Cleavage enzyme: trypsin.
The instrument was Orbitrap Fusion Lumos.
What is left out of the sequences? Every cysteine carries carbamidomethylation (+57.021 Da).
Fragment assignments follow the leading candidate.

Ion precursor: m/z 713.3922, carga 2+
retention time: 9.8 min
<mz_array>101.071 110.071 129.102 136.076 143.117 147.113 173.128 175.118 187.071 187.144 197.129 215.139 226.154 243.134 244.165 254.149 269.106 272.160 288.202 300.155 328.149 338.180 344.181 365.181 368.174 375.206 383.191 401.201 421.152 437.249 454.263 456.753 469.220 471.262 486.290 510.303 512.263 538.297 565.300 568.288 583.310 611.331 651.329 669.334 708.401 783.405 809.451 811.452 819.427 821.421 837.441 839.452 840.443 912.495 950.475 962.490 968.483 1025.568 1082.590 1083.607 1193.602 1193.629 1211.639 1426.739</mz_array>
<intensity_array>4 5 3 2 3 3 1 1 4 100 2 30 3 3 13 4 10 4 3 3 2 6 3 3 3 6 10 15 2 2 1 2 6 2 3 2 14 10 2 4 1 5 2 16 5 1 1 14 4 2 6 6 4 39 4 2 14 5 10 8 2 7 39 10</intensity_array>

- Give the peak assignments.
  y1 at 147.11, y2 at 244.17, y3 at 375.21, y4 at 512.26, y5 at 611.33, y7 at 811.45, y8 at 912.50, y8^2 at 456.75, y9 at 1025.57, y10 at 1082.59, y11 at 1211.64, b2 at 215.14, b3 at 344.18, b4 at 401.20, y1-H2O at 129.10, y2-H2O at 226.15, y11-H2O at 1193.63, b2-H2O at 197.13, b4-H2O at 383.19, a2 at 187.14, int. EG at 187.07, int. IE at 243.13, int. GIT-H2O at 254.15, int. HM at 269.11, int. GIT at 272.16, int. IEG at 300.16, int. TVH at 338.18, int. VHM at 368.17, int. VTVH at 437.25, int. TVHM at 469.22, immonium H at 110.07

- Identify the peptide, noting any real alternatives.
    TIEGITVTVHMPK (prob. 99%)

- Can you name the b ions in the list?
  b2, b3 and b4.

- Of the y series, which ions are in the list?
  y1, y2, y3, y4, y5, y7, y8, y9, y10 and y11.

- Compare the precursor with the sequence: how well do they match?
  Computed m/z 713.3921, giving +0.1 ppm error.